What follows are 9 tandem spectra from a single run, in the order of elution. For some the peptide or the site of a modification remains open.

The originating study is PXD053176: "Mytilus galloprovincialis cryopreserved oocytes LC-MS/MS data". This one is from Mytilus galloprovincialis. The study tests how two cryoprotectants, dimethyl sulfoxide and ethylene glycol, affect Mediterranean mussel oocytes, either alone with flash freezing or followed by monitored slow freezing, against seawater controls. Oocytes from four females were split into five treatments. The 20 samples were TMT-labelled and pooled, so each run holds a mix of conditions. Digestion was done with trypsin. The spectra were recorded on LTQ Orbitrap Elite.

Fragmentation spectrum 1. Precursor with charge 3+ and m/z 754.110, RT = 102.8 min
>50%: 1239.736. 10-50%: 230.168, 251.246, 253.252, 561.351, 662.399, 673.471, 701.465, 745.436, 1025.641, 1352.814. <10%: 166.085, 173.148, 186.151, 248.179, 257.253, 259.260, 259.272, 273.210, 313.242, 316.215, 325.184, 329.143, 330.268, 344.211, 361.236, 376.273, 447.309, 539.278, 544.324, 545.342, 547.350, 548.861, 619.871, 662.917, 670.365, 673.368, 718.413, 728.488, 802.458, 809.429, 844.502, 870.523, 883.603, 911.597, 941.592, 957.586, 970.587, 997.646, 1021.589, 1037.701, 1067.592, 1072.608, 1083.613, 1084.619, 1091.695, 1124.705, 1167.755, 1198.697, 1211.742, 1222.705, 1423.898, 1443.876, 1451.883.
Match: [+229.1629]-NK[+229.1629]PINVDIVM[+15.9949]TNAK[+229.1629] (75%) / something else (25%)
Ions assigned:
intact tag 230.168
a1 316.215
internal PIN 325.184
internal NVD 329.143
b1 344.211
y1 376.273
y2 447.309
internal PINVD 539.278
y3-NH3 544.324
y3 561.351
y4 662.399
a2 673.471
b2 701.465
y5-CH4SO 745.436
y5 809.429
y6-CH4SO 844.502
a4 883.603
b4 911.597
y7-CH4SO 957.586
a5 997.646
y7 1021.589
b5 1025.641
y8-CH4SO 1072.608
b6 1124.705
a7 1211.742
b7-NH3 1222.705
b7 1239.736
b8 1352.814
a9 1423.898
b9 1451.883

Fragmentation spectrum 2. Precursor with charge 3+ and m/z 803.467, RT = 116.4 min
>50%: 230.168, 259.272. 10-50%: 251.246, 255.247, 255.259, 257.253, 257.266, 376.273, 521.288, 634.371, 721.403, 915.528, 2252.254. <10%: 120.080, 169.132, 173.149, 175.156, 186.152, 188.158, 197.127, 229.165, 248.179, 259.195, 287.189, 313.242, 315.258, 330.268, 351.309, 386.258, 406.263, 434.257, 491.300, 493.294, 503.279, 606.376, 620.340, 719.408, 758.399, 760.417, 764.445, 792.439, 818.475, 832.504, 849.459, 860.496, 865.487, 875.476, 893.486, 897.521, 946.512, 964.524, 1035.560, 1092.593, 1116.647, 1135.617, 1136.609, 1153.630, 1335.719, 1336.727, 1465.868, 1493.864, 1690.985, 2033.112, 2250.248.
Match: [+229.1629]-AVK[+229.1629]LEVPVGSNLTEDK[+229.1629] and a sodium ion in place of a proton (+21.982 Da), position not fixed by the fragments (40%) / something else (60%)
Ions assigned:
intact tag 230.168
y1 376.273
y2 491.300
y3 620.340
y4 721.403
y7 1035.560
b15 2033.112

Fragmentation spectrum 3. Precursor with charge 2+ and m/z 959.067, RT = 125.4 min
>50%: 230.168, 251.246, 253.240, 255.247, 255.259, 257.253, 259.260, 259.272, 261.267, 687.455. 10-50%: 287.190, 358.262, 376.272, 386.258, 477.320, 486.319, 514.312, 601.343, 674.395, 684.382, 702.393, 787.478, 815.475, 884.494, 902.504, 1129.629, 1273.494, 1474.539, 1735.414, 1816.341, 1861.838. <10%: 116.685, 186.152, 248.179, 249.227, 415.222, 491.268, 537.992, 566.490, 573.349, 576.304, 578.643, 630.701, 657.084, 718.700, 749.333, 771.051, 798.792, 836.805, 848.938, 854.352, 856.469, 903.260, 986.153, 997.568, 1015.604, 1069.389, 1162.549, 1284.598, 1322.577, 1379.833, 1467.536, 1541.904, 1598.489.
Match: [+229.1629]-GVQSTISLNTPLTK[+229.1629] (99%)
Ions assigned:
intact tag 230.168
b1 287.190
a2 358.262
y1 376.272
b2 386.258
y2 477.320
a3 486.319
b3 514.312
a4 573.349
b4 601.343
a5 674.395
b5-H2O 684.382
y4 687.455
b5 702.393
a6 787.478
b6 815.475
b7-H2O 884.494
b7 902.504
b9 1129.629

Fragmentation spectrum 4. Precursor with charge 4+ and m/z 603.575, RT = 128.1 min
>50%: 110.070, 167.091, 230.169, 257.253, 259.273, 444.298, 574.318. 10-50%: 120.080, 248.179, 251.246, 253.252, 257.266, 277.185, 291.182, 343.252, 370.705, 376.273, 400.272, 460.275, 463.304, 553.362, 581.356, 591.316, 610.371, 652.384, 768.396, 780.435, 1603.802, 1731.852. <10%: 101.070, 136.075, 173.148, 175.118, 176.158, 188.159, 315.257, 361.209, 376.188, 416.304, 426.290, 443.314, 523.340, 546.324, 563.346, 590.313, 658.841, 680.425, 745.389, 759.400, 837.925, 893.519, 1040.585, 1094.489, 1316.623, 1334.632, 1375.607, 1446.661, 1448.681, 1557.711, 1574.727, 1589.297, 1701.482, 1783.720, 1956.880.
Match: [+229.1629]-LTHVQDQLEQTSAVFSK[+229.1629] with a sodium ion in place of a proton (+21.982 Da) (unlocalised) (90%)
Ions assigned:
imm(Q) 101.070
imm(H) 110.070
imm(F) 120.080
intact tag 230.169
b3^2+ 291.182
a1 315.257
b1 343.252
y1 376.273
a2 416.304
b2-H2O 426.290
b2 444.298
y2 463.304
a3 553.362
b3-H2O 563.346
b8-NH3^2+ 574.318
b3 581.356
y3 610.371
b4 680.425
y12 1603.802
y13 1731.852

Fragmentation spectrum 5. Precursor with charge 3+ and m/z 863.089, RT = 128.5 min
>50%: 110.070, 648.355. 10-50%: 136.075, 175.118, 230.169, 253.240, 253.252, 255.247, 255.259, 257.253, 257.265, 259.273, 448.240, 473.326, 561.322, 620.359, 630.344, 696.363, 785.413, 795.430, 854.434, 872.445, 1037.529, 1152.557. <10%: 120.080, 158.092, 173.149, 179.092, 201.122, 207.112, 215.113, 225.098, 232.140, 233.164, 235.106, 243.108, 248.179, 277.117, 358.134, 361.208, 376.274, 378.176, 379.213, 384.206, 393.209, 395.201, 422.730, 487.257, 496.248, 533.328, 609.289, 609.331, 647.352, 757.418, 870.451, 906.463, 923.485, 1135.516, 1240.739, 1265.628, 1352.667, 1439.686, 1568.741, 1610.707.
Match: [+229.1629]-MSLSHSFESSLN[+0.9840]NQVSLTYGR (98%)
Ions assigned:
imm(H) 110.070
imm(F) 120.080
imm(Y) 136.075
y1-NH3 158.092
y1 175.118
internal SL 201.122
internal SF-CO 207.112
y2-NH3 215.113
internal SH 225.098
intact tag 230.169
y2 232.140
internal SF 235.106
internal NQ 243.108
internal FE 277.117
internal N[+0.9840]NQ 358.134
b1 361.208
y3-NH3 378.176
b5-H2O^2+ 384.206
b5^2+ 393.209
y3 395.201
b2 448.240
y4 496.248
a3 533.328
b3 561.322
b9-H2O^2+ 609.289
y5 609.331
a4 620.359
b4-H2O 630.344
b4 648.355
y6 696.363
a5 757.418
b5 785.413
y7 795.430
b6-H2O 854.434
b6 872.445
y8-NH3 906.463
y8 923.485
y9 1037.529
y10 1152.557
y11 1265.628
y12 1352.667
y14 1568.741

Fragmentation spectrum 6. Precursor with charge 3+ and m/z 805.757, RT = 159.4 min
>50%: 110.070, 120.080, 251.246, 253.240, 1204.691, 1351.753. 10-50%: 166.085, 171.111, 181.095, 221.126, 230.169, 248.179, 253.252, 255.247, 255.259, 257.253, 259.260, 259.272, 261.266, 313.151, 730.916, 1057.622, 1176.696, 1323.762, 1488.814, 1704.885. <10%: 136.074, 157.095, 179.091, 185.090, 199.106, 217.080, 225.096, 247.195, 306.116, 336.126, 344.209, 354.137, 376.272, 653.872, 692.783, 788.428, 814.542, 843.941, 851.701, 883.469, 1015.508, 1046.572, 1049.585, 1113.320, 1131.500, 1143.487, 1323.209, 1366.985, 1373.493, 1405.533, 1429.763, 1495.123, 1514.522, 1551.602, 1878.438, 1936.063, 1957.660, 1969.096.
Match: [+229.1629]-NLK[+229.1629]ENFFHSEISPTFF (99%)
Ions assigned:
imm(H) 110.070
imm(F) 120.080
y1 166.085
intact tag 230.169
y2 313.151
internal HSE-H2O 336.126
b1 344.209
internal HSE 354.137
b9^2+ 788.428
b3 814.542
b10-H2O^2+ 843.941
b5 1057.622
a6 1176.696
b6 1204.691
a7 1323.762
b7 1351.753
b8 1488.814
b10 1704.885

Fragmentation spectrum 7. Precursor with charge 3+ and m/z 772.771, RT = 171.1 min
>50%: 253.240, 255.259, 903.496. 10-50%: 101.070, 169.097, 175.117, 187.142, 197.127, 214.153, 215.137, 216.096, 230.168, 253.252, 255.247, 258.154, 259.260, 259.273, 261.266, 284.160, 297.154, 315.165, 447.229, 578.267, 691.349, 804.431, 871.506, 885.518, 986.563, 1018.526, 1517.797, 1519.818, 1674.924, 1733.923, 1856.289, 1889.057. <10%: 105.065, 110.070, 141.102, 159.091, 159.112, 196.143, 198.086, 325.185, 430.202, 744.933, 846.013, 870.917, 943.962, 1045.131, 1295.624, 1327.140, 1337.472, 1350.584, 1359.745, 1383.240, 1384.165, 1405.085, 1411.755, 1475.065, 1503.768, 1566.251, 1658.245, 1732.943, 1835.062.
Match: VSQITLGEIK[+229.1629]DVILMGGGTR (99%)
Ions assigned:
imm(Q) 101.070
a2 159.112
b2-H2O 169.097
y1 175.117
internal GGT-H2O 198.086
internal GGT 216.096
intact tag 230.168
y2-H2O 258.154
b3-H2O 297.154
b3 315.165
y5-NH3 430.202
y5 447.229
y6 578.267
y7 691.349
y12^2+ 744.933
y8 804.431
y9 903.496
y10 1018.526
y14 1674.924
y16 1889.057

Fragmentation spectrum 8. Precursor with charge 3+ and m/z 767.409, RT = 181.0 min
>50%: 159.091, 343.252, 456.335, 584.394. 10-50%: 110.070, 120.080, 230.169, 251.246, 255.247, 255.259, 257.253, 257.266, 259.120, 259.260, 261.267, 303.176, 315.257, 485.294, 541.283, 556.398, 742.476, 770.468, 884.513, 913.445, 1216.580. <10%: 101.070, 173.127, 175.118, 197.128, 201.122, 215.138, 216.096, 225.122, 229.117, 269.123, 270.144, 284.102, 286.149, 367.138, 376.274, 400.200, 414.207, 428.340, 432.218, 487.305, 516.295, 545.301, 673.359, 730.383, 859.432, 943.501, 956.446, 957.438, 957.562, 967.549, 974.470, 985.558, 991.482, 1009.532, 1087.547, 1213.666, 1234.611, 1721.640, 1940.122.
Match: [+229.1629]-LIQWNTVEIN[-17.0265]FGQLEQR (75%) / something else (25%)
Ions assigned:
imm(Q) 101.070
imm(F) 120.080
imm(W) 159.091
internal TV-CO 173.127
y1 175.118
internal TV 201.122
internal NT 216.096
internal VE 229.117
intact tag 230.169
y2-NH3 286.149
y2 303.176
a1 315.257
b1 343.252
y3-H2O 414.207
a2 428.340
y3 432.218
b2 456.335
y4 545.301
a3 556.398
b3 584.394
y5 673.359
y6 730.383
a4 742.476
b4 770.468
y7-H2O 859.432
b5 884.513
y8-H2O 956.446
y8-NH3 957.438
a6 957.562
b6-H2O 967.549
y8 974.470
b6 985.558
y9 1087.547
b8 1213.666
y10 1216.580

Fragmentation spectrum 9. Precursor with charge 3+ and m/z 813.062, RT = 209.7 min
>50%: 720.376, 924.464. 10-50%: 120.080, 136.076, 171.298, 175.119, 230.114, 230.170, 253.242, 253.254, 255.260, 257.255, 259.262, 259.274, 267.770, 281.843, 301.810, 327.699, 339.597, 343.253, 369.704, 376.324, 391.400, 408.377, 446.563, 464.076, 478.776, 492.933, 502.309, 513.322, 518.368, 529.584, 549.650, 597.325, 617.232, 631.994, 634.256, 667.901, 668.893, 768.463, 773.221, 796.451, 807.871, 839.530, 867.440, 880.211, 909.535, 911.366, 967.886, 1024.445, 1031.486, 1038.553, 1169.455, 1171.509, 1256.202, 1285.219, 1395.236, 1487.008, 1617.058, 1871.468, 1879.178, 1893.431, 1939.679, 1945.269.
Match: [+229.1629]-LFDDFGLTQFLYNPSC[+57.0215]DR (99%)
Ions assigned:
imm(F) 120.080
imm(Y) 136.076
y1 175.119
intact tag 230.170
b1 343.253
y5-NH3 617.232
y5 634.256
b4 720.376
b5 867.440
y7 911.366
b6 924.464
y8 1024.445
y9 1171.509